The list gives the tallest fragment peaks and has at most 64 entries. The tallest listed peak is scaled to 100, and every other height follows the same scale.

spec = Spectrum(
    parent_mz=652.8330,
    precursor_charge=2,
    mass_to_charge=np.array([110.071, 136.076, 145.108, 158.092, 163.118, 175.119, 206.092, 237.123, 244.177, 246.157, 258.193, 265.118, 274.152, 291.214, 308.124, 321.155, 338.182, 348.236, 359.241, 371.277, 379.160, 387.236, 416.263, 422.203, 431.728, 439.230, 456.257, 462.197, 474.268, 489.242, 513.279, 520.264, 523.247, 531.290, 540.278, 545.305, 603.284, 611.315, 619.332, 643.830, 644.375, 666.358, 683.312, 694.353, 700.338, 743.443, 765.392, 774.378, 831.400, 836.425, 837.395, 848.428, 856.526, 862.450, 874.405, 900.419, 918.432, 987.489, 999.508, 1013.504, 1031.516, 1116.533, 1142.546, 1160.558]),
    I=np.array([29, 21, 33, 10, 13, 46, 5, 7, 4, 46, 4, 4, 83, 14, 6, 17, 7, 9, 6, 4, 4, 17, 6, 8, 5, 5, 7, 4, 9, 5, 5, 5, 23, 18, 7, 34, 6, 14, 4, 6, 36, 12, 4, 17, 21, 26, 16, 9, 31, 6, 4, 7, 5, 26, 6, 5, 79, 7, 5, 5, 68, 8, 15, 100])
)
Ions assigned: 136.08 = Y immonium, 145.11 = cleaved tag, 158.09 = y1-17, 175.12 = y1, 237.12 = internal TY-28, 246.16 = a1, 265.12 = internal TY, 274.15 = b1, 308.12 = internal SGY, 321.16 = y2-17, 338.18 = y2, 359.24 = a2, 379.16 = internal SGYA, 387.24 = b2, 422.20 = y3-17, 439.23 = y3, 456.26 = b3-18, 474.27 = b3, 513.28 = b4-18, 523.25 = y4-17, 531.29 = b4, 540.28 = y4, 611.32 = y5, 643.83 = parent-18^2+, 666.36 = a5, 694.35 = b5, 765.39 = b6, 774.38 = y6, 831.40 = y7, 848.43 = b7-18, 900.42 = y8-18, 918.43 = y8, 1013.50 = y9-18, 1031.52 = y9
Match: [+144.1021]-EISGYATTYR
Confidence: 0.99
Also possible: -
PTMs: an iTRAQ 4-plex tag on the N-terminus | Calculated monoisotopic mass: 1303.6530 Da | Share of listed intensity explained: 61% | Bond coverage: 9 of 9 | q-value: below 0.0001 | Protein match: Beta-1,4 N-acetylgalactosaminyltransferase 1 (B4galnt1, Q09200) | Location: 388-397 | Protein's organism: Mus musculus

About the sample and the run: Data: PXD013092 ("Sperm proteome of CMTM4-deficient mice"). Sample: Mus musculus. Conditions of this sample: material: sperm; itraq mix: Cmtm4 knockout and wild type. The peptides result from digestion with trypsin. Instrument: Q Exactive.